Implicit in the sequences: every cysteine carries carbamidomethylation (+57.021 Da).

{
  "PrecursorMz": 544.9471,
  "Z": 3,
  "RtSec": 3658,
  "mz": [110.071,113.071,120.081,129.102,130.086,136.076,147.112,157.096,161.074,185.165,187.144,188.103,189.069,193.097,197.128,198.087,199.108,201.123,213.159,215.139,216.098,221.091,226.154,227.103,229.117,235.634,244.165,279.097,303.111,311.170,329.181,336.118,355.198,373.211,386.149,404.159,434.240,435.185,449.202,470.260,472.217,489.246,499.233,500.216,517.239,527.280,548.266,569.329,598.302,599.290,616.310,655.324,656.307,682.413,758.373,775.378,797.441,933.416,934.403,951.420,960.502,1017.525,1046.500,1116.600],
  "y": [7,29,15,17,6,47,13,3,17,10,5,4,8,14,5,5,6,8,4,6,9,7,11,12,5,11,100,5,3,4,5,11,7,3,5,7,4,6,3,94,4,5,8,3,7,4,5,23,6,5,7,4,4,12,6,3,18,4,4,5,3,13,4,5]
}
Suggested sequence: GMNTLVGYDLVPEPK (confidence 99%)
Precursor mass error: -2.1 ppm | Intensity explained: 89% | Bonds covered: 13 of 14 | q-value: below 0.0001 | Protein match: Cytochrome c oxidase subunit 5A, mitochondrial (Cox5a, P12787) | Position in protein: 69-83 | Organism: Mus musculus
Ions assigned:
147.112: y1+
244.165: y2+
373.211: y3+
470.260: y4+
235.634: y4++
569.329: y5+
682.413: y6+
797.441: y7+
960.502: y8+
1017.525: y9+
1116.600: y10+
189.069: b2+
303.111: b3+
404.159: b4+
517.239: b5+
616.310: b6+
951.420: b9+
129.102: y1-H2O+
130.086: y1-NH3+
226.154: y2-H2O+
355.198: y3-H2O+
386.149: b4-H2O+
499.233: b5-H2O+
500.216: b5-NH3+
598.302: b6-H2O+
599.290: b6-NH3+
655.324: b7-H2O+
656.307: b7-NH3+
933.416: b9-H2O+
934.403: b9-NH3+
1046.500: b10-H2O+
161.074: a2+
489.246: a5+
157.096: int. VG
185.165: int. LV-CO
187.144: int. TL-CO
188.103: int. NT-CO
193.097: int. GY-CO
197.128: int. VP
198.087: int. NT-H2O
199.108: int. PE-CO
201.123: int. DL-CO
213.159: int. LV
215.139: int. TL
216.098: int. NT
221.091: int. GY
227.103: int. PE
229.117: int. DL
279.097: int. YD
311.170: int. NTL-H2O
329.181: int. NTL
336.118: int. GYD
435.185: int. VGYD
449.202: int. GYDL
136.076: immonium Y

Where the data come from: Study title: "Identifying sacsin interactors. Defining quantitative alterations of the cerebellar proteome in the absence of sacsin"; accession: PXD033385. Species in the dataset: Homo sapiens and Mus musculus. Cleavage enzyme: trypsin. Fragmentation by HCD.